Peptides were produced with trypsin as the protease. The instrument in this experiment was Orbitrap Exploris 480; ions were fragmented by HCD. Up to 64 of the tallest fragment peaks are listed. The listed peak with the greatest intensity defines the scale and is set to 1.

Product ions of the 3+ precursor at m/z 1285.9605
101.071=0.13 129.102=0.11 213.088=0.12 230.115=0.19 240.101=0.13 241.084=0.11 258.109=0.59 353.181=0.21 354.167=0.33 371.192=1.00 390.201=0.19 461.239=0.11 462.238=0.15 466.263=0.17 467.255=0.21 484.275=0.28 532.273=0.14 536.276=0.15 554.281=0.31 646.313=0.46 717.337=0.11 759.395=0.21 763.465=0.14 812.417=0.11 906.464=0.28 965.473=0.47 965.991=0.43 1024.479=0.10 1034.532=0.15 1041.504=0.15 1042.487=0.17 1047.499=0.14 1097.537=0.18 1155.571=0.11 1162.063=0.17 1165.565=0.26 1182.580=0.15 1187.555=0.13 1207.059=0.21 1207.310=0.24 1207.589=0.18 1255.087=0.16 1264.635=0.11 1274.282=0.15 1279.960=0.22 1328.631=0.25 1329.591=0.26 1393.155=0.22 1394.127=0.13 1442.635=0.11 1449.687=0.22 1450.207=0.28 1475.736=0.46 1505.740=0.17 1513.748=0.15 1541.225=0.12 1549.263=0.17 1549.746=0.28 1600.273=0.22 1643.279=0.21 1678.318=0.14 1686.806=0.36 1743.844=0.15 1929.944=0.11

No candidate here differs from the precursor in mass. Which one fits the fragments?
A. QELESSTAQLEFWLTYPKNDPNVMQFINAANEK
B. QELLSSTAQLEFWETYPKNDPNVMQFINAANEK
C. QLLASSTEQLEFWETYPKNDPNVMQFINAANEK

Answer: B
b and y ions matched in the spectrum: 18 for A, 25 for B and 20 for C.

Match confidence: confident
Ions assigned: 101.07 -> a1, 129.10 -> y1-18, 213.09 -> int. DP, 230.12 -> a2, 240.10 -> b2-18, 241.08 -> b2-17, 258.11 -> b2, 353.18 -> b3-18, 354.17 -> b3-17, 371.19 -> b3, 390.20 -> y3, 461.24 -> y4, 466.26 -> b4-18, 467.26 -> b4-17, 484.28 -> b4, 532.27 -> y5, 554.28 -> b5-17, 646.31 -> y6, 717.34 -> int. PNVMQF, 759.40 -> b7, 812.42 -> b8-18, 906.46 -> y8, 965.47 -> y17(2+), 1034.53 -> y9, 1097.54 -> y19(2+), 1162.06 -> y20(2+), 1165.57 -> y10, 1182.58 -> b11-18, 1255.09 -> y21(2+), 1264.64 -> y11, 1279.96 -> prec-18(3+), 1328.63 -> y22(2+), 1393.16 -> y23(2+), 1449.69 -> y24(2+), 1475.74 -> y13, 1513.75 -> y25(2+), 1549.26 -> b26(2+), 1643.28 -> y28(2+), 1686.81 -> y29(2+), 1929.94 -> y17